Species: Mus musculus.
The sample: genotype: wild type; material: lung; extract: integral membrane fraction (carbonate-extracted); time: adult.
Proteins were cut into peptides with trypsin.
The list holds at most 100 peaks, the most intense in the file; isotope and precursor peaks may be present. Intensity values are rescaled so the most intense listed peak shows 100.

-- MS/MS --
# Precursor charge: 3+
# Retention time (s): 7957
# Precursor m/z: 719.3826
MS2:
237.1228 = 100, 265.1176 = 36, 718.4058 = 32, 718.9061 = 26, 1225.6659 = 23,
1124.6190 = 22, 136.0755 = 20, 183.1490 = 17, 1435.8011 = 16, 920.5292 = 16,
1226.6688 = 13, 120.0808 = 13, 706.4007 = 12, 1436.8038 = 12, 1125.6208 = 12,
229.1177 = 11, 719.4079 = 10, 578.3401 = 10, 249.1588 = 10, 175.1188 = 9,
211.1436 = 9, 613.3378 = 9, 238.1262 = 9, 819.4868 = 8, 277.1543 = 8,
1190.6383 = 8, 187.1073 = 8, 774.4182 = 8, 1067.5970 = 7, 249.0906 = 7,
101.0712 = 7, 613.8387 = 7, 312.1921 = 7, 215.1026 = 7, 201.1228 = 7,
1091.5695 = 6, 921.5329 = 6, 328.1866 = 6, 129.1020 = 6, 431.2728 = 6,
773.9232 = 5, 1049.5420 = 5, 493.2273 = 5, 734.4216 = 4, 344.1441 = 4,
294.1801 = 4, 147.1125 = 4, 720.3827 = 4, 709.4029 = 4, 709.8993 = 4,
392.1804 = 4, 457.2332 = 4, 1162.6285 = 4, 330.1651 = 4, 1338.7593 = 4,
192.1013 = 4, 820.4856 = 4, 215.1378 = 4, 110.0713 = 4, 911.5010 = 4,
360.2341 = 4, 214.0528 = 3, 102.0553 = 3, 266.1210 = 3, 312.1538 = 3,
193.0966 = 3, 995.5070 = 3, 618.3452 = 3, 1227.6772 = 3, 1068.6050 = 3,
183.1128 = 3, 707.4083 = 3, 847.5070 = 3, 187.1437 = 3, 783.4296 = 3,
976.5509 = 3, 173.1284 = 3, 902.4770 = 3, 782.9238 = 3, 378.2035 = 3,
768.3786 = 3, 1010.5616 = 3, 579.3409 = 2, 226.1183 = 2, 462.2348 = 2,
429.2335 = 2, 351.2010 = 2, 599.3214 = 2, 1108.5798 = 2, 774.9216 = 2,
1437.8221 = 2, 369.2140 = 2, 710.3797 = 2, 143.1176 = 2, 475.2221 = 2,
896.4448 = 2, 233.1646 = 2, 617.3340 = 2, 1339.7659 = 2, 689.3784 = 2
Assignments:
237.12  a2+
265.12  b2+
1225.67  y10+
1124.62  y9+
136.08  imm Y
183.15  int(PI-CO)
1435.80  y12+
920.53  y7+
1226.67  y10+ iso1
120.08  imm F
706.40  y5+
1436.80  y12+ iso1
1125.62  y9+ iso1
229.12  int(LD)
578.34  y4+
249.16  int(YL-CO)
175.12  y1+
211.14  int(PI)
613.34  y10++
238.13  a2+ iso1
819.49  y6+
277.15  int(YL)
187.11  int(DV-CO)
774.42  y13-NH3++
1067.60  y8+
101.07  imm Q
613.84  y10++ iso1
312.19  int(PIT)
215.10  int(DV)
201.12  int(LD-CO)
921.53  y7+ iso1
328.19  int(LDV)
431.27  y3+
773.92  y13-H2O++
493.23  b4+
344.14  int(DVE)
294.18  int(PIT-H2O)
709.40  y12-H2O++
709.90  y12-H2O++ iso1
392.18  int(YLD)
1338.76  y11+
820.49  y6+ iso1
215.14  int(IT)
360.23  y2+
102.06  imm E
266.12  b2+ iso1
1227.68  y10+ iso2
1068.61  y8+ iso1
707.41  y5+ iso1
187.14  int(IT-CO)
783.43  y13++ iso1
782.92  y13++
378.20  b3+
579.34  y4+ iso1
774.92  y13-NH3++ iso1
369.21  int(PITG)
475.22  b4-H2O+
1339.77  y11+ iso1
689.38  y5-NH3+
First choice: TYLDVEPITGFTLQFAK(cam)R, 0.90
Chemical formula: C100H154N24O29
Monoisotopic mass: 2155.1314 Da
Share of listed intensity explained: 74%
Cleavages seen: 16 of 17
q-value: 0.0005
From protein: Platelet glycoprotein 4 (Cd36, Q08857)
Protein positions: 369-386
Taxon: Mus musculus
Observed mass: 2155.126 Da
Order taken from the database: T1-Y2